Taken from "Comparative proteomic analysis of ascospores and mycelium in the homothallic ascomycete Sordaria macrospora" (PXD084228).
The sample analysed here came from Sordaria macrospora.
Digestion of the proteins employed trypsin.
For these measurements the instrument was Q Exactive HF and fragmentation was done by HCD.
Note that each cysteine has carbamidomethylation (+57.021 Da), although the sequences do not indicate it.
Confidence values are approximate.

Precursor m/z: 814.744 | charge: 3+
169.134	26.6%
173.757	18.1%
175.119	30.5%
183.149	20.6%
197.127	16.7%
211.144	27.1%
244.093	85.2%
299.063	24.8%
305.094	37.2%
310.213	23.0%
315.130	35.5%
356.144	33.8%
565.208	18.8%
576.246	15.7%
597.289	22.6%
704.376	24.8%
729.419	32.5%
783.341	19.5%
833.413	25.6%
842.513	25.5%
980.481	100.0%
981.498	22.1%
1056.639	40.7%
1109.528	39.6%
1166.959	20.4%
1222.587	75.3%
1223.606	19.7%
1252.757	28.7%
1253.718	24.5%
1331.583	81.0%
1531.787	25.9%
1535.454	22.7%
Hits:
1. DQAPEELQPLVLEFETLWER (confidence 99%)
Formula: C111H168N26O36
Calculated monoisotopic mass: 2441.2115 Da
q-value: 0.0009
Precursor neutral mass: 2441.210 Da
Order not fixed by the main ion series: D1-Q2, P4-L7, P9-V11, T16-E19
Ion assignments: 175.12 [y1] | 183.15 [int. PL-CO] | 211.14 [int. PL] | 244.09 [b2] | 310.21 [int. PLV] | 315.13 [b3] | 356.14 [int. PEE] | 597.29 [int. PEELQ] | 704.38 [y5] | 783.34 [b7] | 833.41 [y6] | 980.48 [y7] | 1109.53 [y8] | 1222.59 [y9] | 1531.79 [y12]